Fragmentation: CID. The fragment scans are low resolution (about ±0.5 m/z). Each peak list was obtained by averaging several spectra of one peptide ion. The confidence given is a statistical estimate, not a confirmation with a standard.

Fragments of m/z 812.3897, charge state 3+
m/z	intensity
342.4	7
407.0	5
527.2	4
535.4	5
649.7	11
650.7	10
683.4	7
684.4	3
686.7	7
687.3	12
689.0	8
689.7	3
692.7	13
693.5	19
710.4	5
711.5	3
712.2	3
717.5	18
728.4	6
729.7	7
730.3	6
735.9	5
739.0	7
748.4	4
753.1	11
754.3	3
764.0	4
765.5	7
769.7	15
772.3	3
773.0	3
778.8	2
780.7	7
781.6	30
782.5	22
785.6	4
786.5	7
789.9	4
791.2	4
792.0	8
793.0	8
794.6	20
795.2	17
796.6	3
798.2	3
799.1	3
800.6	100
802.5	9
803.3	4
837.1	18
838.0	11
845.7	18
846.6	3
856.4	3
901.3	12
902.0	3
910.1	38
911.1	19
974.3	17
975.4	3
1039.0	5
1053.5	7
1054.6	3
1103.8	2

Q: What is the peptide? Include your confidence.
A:
  ETEEKEQGAGGHLGAEERPTGPR (very strong, 99%)

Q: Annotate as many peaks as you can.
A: 527.2 -> y5, 649.7 -> y19 3+, 683.4 -> y6, 684.4 -> y6 iso1, 689.0 -> y13 2+, 692.7 -> y20 3+, 717.5 -> y14 2+, 728.4 -> b6-H2O, 753.1 -> y15 2+, 769.7 -> y22 3+, 781.6 -> y16 2+, 845.7 -> y17 2+, 856.4 -> b7-H2O, 910.1 -> y18 2+, 974.3 -> y19 2+

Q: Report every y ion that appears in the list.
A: y5, y6, y13, y14, y15, y16, y17, y18, y19, y20 and y22.

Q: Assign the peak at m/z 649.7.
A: For m/z 649.7, the assignment is y19 3+: the last 19 residues (KEQGAGGHLGAEERPTGPR), charge 3+.